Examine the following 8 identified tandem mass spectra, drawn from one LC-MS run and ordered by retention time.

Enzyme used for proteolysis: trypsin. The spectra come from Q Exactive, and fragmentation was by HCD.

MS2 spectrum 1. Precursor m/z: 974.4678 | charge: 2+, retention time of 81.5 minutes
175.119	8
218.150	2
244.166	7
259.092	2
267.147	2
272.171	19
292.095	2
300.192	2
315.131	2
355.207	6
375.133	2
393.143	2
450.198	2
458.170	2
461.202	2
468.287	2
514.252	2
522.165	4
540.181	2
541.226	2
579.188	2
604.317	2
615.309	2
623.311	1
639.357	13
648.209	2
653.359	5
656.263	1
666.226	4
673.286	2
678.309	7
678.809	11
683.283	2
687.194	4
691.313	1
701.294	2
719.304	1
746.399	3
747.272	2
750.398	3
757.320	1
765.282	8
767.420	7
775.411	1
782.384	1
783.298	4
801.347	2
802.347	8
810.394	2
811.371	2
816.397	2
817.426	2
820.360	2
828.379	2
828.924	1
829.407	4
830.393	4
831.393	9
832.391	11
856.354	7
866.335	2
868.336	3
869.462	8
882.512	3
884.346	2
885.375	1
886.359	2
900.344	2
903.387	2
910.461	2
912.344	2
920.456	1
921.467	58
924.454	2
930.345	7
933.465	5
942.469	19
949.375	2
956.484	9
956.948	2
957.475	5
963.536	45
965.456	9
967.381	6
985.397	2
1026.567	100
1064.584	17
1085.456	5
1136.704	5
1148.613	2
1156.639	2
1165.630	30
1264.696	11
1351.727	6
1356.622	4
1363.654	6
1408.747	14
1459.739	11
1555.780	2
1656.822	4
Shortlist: {"GSM[+15.9949]TM[+15.9949]GSVTTPVQGNLHAK": "99%"}
Peak annotations: y9 (963.536); y11 (1165.630); prec-CH4SO++ (942.469); y10 (1064.584); y14 (1408.747); y6 (639.357); y12 (1264.696); prec-H2O++ (965.456); b8-H2O (765.282); a9 (856.354); y7 (767.420); b10-H2O (967.381); y13 (1351.727); y3 (355.207); b8 (783.298); b7-H2O (666.226); b5-H2O (522.165); y16 (1656.822); b4-H2O (375.133); b3 (292.095); b4 (393.143); b5 (540.181); b9 (884.346); y15 (1555.780); y11-NH3 (1148.613); b6-H2O (579.188); y4 (468.287); b10 (985.397); y2 (218.150); b9-H2O (866.335); b8-CH4SO (719.304); y16++ (828.924)

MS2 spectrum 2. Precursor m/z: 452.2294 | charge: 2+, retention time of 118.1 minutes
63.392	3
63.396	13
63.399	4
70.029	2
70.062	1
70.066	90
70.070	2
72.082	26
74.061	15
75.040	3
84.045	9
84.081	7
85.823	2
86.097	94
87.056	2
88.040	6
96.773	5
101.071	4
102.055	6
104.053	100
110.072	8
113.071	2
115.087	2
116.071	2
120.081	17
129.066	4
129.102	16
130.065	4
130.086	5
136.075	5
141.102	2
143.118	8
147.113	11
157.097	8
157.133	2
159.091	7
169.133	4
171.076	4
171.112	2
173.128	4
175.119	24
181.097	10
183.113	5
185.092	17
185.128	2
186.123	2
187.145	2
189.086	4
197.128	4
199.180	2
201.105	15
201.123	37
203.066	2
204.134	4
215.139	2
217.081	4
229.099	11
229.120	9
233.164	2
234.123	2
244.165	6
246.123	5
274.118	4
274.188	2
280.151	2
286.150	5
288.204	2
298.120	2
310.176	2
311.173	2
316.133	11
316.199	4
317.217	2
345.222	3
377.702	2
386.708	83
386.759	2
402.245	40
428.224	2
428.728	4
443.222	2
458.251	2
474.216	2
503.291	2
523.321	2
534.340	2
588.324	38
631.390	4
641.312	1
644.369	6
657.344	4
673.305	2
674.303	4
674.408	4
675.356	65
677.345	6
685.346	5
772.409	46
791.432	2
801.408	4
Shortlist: {"MPSWGAVR": "99%"}
Peak annotations: immonium M (104.053); immonium P (70.066); y7++ (386.708); y6 (675.356); y7 (772.409); y4 (402.245); y5 (588.324); immonium V (72.082); y1 (175.119); int PS (185.092); a2 (201.105); b3 (316.133); b2 (229.099); int PS-CO (157.097); int AV-CO (143.118); immonium W (159.091); int SW-CO (246.123); y5-NH3++ (286.150); int GA (129.066); y6-H2O (657.344); int SW (274.118); int GA-CO (101.071); y3 (345.222); y2 (274.188); y7-H2O++ (377.702); int AV (171.112); b3-H2O (298.120); prec-H2O++ (443.222)

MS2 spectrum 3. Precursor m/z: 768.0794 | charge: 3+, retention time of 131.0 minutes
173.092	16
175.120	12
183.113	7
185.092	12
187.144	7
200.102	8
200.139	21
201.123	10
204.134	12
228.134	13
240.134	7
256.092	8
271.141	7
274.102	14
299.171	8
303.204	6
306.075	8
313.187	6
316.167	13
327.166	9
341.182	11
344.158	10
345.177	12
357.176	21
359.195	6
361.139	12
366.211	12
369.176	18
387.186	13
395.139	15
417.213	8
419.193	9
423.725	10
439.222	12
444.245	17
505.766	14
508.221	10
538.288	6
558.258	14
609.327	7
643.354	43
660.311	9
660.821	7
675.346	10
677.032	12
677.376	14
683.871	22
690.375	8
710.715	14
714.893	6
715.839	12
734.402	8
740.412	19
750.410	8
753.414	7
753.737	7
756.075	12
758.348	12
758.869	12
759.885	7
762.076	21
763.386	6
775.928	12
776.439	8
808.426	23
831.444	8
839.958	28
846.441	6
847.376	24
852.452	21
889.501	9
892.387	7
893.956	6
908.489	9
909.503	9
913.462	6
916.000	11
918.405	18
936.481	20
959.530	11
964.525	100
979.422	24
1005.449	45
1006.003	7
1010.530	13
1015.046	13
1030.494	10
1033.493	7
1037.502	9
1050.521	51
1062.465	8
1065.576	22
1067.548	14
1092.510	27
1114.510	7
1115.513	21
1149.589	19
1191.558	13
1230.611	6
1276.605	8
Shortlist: {"TATTPSKETILVVDDEASIRR": "90%"}
Peak annotations: y17++ (964.525); y19++ (1065.576); prec-H2O+++ (762.076); b4-H2O (357.176); b2 (173.092); y19+++ (710.715); y18++ (1015.046); y1 (175.120); y6++ (366.211); y18+++ (677.032); y16++ (916.000); y7++ (423.725); y20+++ (734.402); y7 (846.441)

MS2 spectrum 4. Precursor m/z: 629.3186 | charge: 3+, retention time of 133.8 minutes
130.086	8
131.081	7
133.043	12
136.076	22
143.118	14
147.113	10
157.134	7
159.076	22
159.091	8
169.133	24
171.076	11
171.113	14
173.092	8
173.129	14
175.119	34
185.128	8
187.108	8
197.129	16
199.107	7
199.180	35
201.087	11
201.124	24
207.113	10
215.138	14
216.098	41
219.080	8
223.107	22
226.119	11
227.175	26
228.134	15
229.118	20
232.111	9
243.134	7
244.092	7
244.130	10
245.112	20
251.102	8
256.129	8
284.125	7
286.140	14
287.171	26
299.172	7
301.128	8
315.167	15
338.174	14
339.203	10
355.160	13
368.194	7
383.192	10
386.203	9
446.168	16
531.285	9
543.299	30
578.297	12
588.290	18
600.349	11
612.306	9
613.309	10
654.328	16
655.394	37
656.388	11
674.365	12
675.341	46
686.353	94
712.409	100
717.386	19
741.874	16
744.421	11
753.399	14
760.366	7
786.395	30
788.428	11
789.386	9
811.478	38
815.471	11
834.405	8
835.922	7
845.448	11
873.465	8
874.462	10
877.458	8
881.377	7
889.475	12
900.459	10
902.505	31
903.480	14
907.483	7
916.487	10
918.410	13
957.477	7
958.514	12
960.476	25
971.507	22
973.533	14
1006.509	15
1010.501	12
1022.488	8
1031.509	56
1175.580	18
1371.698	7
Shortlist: {"TGGVAEPVGSDELNAWKR": "99%"}
Peak annotations: y12++ (686.353); y8 (1031.509); b3 (216.098); y1 (175.119); y4-NH3 (543.299); y14++ (786.395); a4 (287.171); b2 (159.076); y10++ (588.290); y10 (1175.580); y13-H2O++ (741.874); b4 (315.167); int GVA (228.134); y5 (674.365); int VGS-H2O (226.119); y7 (916.487); int EPVG (383.192); int VGS (244.130); b7 (612.306); b5 (386.203); immonium W (159.091); y12 (1371.698); a2 (131.081); y15++ (835.922); int LNA (299.172); b5-H2O (368.194)

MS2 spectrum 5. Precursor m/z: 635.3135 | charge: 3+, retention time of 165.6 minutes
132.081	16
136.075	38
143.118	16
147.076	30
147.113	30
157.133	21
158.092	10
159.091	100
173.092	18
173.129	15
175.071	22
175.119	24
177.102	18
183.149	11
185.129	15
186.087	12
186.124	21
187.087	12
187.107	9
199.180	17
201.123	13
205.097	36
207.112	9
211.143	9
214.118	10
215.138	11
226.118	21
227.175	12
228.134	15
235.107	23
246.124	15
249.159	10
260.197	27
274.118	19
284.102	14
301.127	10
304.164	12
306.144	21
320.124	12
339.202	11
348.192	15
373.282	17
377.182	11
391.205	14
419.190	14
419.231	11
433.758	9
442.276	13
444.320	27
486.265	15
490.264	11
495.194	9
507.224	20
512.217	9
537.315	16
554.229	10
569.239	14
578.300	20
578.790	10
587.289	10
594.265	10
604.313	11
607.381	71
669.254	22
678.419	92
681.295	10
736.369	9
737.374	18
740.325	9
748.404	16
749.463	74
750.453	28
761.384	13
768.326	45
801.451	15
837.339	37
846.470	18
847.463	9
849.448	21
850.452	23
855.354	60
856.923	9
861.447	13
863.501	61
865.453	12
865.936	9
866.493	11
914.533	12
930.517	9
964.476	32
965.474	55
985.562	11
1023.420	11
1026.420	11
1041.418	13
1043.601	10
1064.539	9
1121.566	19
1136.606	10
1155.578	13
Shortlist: {"SSGNAHDVSWNAAYALIK": "99%"}
Peak annotations: immonium W (159.091); y6 (678.419); y7 (749.463); y5 (607.381); y8 (863.501); b9 (855.354); b8 (768.326); immonium Y (136.075); b9-H2O (837.339); a2 (147.076); y1 (147.113); y4 (444.320); y2 (260.197); int AY (235.107); b7 (669.254); b2 (175.071); int AL-CO (157.133); int AAY (306.144); int SW (274.118); y8-NH3 (846.470); int LI-CO (199.180); y3 (373.282); int SW-CO (246.124); int YAL (348.192); int AL (185.129); b11-H2O++ (569.239); int NA (186.087); y16++ (865.453); int LI (227.175); int AYAL (419.231); int AAYA (377.182); b10-H2O (1023.420); int NA-CO (158.092); b6 (554.229); int WN (301.127); y10 (1136.606); y16-NH3++ (856.923); int VS (187.107); int AY-CO (207.112); b10-H2O++ (512.217)
Probable second peptide in the scan: FGVDTLPEFSR (2+, m/z 634.32): y1 (175.119); b2 (205.097); b3 (304.164); b4 (419.190); y7 (849.448); y8 (964.476)

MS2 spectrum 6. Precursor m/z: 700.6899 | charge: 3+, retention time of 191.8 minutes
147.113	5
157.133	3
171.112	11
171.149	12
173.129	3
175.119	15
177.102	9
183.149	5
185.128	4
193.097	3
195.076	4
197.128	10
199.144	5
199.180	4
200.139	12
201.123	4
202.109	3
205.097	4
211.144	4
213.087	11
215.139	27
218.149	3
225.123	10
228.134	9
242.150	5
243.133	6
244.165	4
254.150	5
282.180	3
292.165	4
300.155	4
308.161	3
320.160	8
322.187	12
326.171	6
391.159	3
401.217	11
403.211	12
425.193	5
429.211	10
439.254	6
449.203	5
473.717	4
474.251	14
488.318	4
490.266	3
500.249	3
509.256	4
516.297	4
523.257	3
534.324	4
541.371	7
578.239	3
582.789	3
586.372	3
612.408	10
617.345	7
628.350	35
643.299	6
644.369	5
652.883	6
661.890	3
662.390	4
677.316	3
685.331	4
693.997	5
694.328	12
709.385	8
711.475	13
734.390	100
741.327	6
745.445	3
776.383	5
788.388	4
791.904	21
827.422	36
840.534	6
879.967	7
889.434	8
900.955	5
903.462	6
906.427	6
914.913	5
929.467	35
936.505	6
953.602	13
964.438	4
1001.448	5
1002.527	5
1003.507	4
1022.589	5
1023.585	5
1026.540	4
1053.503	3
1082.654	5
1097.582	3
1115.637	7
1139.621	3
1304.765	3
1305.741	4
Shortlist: {"ELGFADPDGMPLRDVLAQR": "99%"}
Peak annotations: y13++ (734.390); y15++ (827.422); y17++ (929.467); y11++ (628.350); a2 (215.139); y14++ (791.904); y1 (175.119); b2-H2O (225.123); b4-H2O (429.211); b2 (243.133); y16++ (900.955); b3 (300.155); y9++ (534.324); int GFAD (391.159); b5-H2O (500.249); y5 (586.372)

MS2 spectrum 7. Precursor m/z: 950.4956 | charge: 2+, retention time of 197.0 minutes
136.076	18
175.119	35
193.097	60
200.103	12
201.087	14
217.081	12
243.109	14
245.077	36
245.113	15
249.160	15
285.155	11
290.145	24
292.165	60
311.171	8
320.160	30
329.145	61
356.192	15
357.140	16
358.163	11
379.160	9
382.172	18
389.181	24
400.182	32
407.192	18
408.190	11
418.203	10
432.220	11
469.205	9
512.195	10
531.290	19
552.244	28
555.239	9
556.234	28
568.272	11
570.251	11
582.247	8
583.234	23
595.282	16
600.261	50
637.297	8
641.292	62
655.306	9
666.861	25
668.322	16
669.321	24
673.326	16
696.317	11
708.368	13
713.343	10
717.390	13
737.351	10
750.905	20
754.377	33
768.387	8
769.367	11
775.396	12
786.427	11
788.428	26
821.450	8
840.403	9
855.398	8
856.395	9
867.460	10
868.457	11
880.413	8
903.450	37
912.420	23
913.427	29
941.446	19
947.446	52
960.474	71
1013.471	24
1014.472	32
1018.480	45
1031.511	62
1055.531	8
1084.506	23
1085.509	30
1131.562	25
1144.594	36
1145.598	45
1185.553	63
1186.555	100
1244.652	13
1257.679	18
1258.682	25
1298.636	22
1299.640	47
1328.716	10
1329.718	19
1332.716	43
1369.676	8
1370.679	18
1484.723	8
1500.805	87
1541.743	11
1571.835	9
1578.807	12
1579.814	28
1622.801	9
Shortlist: {"AEQAPAPTAELLLYAADR": "99%"}
Peak annotations: y14 (1500.805); b3 (329.145); y12 (1332.716); y1 (175.119); b4 (400.182); y12++ (666.861); y2 (290.145); y14++ (750.905); immonium Y (136.076); b4-H2O (382.172); y5 (595.282); b2 (201.087); y6 (708.368); y15++ (786.427); y4 (432.220); b6 (568.272); y15 (1571.835); y7 (821.450)

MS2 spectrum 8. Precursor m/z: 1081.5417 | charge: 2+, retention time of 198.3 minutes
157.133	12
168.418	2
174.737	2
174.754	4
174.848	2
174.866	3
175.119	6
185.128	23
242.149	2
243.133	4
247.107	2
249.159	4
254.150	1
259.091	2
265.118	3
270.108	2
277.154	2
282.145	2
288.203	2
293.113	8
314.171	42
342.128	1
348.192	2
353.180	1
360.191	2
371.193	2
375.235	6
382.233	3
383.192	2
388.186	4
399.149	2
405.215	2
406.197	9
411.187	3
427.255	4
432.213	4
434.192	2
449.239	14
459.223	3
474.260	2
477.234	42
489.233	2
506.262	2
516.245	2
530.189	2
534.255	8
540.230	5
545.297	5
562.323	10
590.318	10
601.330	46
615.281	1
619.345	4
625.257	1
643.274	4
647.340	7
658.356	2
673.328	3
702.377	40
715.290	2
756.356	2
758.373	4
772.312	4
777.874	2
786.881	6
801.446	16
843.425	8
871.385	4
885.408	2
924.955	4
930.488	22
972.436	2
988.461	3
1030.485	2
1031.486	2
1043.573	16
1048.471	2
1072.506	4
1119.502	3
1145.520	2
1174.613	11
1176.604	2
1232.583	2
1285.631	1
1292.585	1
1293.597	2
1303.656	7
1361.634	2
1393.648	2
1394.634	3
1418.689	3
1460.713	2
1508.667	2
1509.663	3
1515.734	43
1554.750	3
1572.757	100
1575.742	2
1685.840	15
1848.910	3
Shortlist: {"ALEYIGPDEMLEVTPESIR": "99%"}
Peak annotations: y14 (1572.757); y5 (601.330); y13 (1515.734); b3 (314.171); b4 (477.234); y6 (702.377); b2 (185.128); y8 (930.488); y7 (801.446); y9 (1043.573); y15 (1685.840); a4 (449.239); a2 (157.133); y10 (1174.613); a5 (562.323); b5 (590.318); int LEY (406.197); y15++ (843.425); int EY (293.113); y11 (1303.656); b6 (647.340); y14++ (786.881); y1 (175.119); y3 (375.235); int LE (243.133); int LEY-H2O (388.186); int YI-CO (249.159); y16++ (924.955); y13++ (758.373); a6 (619.345); b10 (1119.502); b4-H2O (459.223); y12 (1418.689); y16 (1848.910); y14-H2O (1554.750); b9 (988.461); int EY-CO (265.118); int GPDE (399.149); y2 (288.203); int YI (277.154); int GPD (270.108); b11 (1232.583); int IGPD (383.192); y14-H2O++ (777.874); b12 (1361.634); int PDE (342.128)